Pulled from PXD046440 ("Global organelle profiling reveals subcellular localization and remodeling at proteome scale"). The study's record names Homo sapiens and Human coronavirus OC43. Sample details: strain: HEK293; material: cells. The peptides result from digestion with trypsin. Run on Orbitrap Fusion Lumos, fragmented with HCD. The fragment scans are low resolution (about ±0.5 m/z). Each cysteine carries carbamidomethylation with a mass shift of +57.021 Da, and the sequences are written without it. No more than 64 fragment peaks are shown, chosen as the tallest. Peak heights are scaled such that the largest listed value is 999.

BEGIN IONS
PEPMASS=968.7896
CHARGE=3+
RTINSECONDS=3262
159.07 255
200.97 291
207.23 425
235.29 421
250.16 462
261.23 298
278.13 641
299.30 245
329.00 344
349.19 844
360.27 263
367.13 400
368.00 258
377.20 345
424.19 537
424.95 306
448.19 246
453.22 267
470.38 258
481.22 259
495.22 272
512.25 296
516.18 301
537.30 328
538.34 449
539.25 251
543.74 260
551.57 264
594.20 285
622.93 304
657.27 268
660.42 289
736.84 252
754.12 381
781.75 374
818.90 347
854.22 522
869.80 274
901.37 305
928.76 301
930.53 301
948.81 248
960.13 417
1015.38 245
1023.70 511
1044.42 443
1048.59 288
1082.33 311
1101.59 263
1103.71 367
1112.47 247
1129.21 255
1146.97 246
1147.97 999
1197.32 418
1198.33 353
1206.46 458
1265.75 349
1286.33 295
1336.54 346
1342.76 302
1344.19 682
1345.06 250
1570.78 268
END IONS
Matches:
  AYNYVAQEVDDYHAFQ(+0.98)TLTHIYNK: 0.35
  AYNYVAQEVDDYHAFQTLTHIYN(+0.98)K: 0.20
  AYNYVAQEVDDYHAFQTLTHIYNK at M+1: 0.05
  other: 0.40
Precursor neutral mass: 2903.347 Da
Peak assignments for the first candidate:
a2	207.23
b2	235.29
y2	261.23
b3	349.19
y3	424.19
b8^2	470.38
b4-17 or y8^2	495.22
b4	512.25
y4	537.30
b5-17	594.20
y5-17	657.27
y13^2	818.90
y9-17	1101.59
y18^2	1112.47
y19^2	1147.97
y20^2	1197.32
y10	1265.75
y11	1336.54